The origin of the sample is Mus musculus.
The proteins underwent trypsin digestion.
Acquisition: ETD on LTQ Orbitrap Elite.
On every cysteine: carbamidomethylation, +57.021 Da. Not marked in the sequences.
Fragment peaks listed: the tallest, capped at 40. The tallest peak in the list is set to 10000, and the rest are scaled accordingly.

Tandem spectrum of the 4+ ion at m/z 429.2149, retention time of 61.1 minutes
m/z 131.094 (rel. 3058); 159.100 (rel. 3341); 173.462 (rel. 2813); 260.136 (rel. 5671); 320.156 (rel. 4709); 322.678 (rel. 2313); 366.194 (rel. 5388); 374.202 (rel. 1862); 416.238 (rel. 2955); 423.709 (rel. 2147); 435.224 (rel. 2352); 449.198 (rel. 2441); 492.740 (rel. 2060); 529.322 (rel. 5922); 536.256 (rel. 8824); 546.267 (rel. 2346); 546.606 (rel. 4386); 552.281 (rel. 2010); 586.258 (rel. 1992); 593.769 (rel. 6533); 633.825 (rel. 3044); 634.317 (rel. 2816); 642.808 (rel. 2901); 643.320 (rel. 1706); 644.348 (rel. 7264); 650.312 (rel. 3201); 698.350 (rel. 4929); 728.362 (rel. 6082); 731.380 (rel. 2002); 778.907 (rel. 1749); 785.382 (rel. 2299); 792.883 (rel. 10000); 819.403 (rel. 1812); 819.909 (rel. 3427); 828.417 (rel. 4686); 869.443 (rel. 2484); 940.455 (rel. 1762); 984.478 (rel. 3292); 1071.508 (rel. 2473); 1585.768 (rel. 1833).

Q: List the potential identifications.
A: QSSEHIGLDSDLREK
Estimated probability: 0.99

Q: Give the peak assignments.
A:
mz,ion
131.094,z1
260.136,z2
320.156,c3
322.678,z5^2
366.194,z6^2
416.238,z3
423.709,z7^2
435.224,c8^2
449.198,c4
492.740,c9^2
529.322,z4
536.256,c10^2
586.258,c5
593.769,c11^2
633.825,z11^2
644.348,z5
650.312,c12^2
698.350,z12^2
728.362,c13^2
731.380,z6
785.382,z14^2
792.883,c14^2
869.443,c8
984.478,c9
1071.508,c10
1585.768,y14

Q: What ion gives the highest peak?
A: What appears at m/z 792.883 is c14^2, namely the first 14 residues (QSSEHIGLDSDLRE), charge 2+.

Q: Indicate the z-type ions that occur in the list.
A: z1, z2, z3, z4, z5, z6, z7, z11, z12 and z14.

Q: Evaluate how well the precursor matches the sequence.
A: We calculate m/z 429.2155, so the error is -1.4 ppm.